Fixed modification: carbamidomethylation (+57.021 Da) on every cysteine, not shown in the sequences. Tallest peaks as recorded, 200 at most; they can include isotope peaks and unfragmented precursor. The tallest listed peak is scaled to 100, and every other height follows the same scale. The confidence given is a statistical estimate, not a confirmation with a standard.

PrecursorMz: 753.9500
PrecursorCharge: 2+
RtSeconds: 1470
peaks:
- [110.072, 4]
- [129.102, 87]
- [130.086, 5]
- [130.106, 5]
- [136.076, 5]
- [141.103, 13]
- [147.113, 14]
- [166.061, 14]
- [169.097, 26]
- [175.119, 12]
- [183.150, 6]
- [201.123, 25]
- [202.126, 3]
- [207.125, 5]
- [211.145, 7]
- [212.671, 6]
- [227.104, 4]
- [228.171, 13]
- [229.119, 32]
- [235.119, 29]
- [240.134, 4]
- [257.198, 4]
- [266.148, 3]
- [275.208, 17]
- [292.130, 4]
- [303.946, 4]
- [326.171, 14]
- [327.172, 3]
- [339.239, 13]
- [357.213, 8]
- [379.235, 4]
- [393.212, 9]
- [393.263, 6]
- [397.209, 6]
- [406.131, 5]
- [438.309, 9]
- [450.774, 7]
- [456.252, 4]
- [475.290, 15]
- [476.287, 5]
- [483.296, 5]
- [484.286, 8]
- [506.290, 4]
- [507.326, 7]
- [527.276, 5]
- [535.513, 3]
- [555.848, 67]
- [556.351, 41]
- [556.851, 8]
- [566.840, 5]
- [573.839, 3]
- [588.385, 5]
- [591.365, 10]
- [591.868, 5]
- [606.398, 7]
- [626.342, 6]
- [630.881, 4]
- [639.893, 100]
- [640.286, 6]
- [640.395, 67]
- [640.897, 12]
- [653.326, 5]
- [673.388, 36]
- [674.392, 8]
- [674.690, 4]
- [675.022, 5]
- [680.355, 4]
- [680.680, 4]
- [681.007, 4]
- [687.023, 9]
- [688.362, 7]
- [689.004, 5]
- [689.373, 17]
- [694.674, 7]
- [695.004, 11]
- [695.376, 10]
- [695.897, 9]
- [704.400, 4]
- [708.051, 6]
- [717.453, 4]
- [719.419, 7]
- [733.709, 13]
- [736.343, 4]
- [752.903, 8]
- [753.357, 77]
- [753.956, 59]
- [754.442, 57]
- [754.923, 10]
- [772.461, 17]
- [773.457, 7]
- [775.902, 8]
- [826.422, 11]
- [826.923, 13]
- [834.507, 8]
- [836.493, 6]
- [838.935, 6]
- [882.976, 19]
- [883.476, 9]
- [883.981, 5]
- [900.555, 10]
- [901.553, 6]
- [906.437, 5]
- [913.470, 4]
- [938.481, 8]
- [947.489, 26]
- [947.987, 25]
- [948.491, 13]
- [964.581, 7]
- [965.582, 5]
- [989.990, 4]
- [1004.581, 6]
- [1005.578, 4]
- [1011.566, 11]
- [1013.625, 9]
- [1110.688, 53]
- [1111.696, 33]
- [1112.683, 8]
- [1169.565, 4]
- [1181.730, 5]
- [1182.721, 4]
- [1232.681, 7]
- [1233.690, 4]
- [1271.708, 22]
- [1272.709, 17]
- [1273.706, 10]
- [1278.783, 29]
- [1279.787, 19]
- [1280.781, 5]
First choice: VEPAPLKVPTAEKK (confidence 0.99)
Theoretical neutral mass: 1505.8817 Da; Error: +2.5 ppm; Species: Mus musculus; Neutral mass: 1505.885 Da
Annotated peaks:
ion	m/z
y_1-H2O+	129.10
y_1-NH3+	130.09
y_1-H2O+ isotope	130.11
internal PA-CO	141.10
y_1+	147.11
internal PA	169.10
internal PL-CO	183.15
a_2+	201.12
a_2+ isotope	202.13
internal PL	211.15
internal EP	227.10
internal KV	228.17
b_2+	229.12
y_2-H2O+	257.20
internal PAP	266.15
y_2+	275.21
b_3+	326.17
b_3+ isotope	327.17
internal PLK	339.24
internal PAPL	379.24
b_4+	397.21
internal PLKV	438.31
y_8++	450.77
y_4+	475.29
y_9++	507.33
y_10++	555.85
y_10++ isotope	556.35
y_10++ 2nd isotope	556.85
y_11++	591.37
y_11++ isotope	591.87
internal PAPLKV	606.40
y_12-H2O++	630.88
y_12++	639.89
y_12++ isotope	640.40
y_12++ 2nd isotope	640.90
y_6+	673.39
y_6+ isotope	674.39
y_13-NH3++	695.90
y_7+	772.46
y_7+ isotope	773.46
b_8+	834.51
y_8+	900.56
y_8+ isotope	901.55
y_9+	1013.63
y_10+	1110.69
y_10+ isotope	1111.70
y_11+	1181.73
b_12+	1232.68
b_12+ isotope	1233.69
y_12+	1278.78
y_12+ isotope	1279.79
y_12+ 2nd isotope	1280.78

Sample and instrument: Organism(s): Mus musculus. Protease for the digest: trypsin. Peptides were fragmented with HCD and the spectra were recorded on Q Exactive HF.